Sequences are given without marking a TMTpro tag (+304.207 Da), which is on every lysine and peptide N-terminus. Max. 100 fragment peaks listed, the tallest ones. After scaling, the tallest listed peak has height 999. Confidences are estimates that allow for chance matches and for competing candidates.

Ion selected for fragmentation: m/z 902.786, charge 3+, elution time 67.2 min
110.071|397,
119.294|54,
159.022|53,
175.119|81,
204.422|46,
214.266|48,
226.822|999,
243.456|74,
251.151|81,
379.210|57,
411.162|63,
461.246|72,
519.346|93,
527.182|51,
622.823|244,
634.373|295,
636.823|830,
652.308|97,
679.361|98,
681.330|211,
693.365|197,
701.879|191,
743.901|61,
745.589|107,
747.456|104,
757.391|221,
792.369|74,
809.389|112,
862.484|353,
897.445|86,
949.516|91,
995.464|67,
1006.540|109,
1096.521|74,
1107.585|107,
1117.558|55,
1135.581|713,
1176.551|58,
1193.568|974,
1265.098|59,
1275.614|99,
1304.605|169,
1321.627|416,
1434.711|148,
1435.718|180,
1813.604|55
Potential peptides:
  TIDLDSGEHLQPTWQGYGQTR: 0.99
Monoisotopic mass: 2705.3370 Da; Intensity explained: 73%; Bonds covered: 16 of 20; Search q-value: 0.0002
Ions assigned:
110.071  imm. H
175.119  y1
251.151  internal HL
379.210  internal HLQ
411.162  internal SGEH
461.246  y4
519.346  b2
634.373  b3
636.823  b9++
652.308  y11-H2O++
681.330  y6
693.365  b10++
747.456  b4
757.391  b11++
792.369  y7-NH3
809.389  y7
862.484  b5
949.516  b6
995.464  y8
1006.540  b7
1096.521  y9
1107.585  a8
1135.581  b8
1176.551  y10-NH3
1193.568  y10
1304.605  y11-NH3
1321.627  y11
1434.711  y12
1435.718  y12 iso1

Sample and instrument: Digestion of the proteins employed trypsin. Acquired on Orbitrap Fusion Lumos.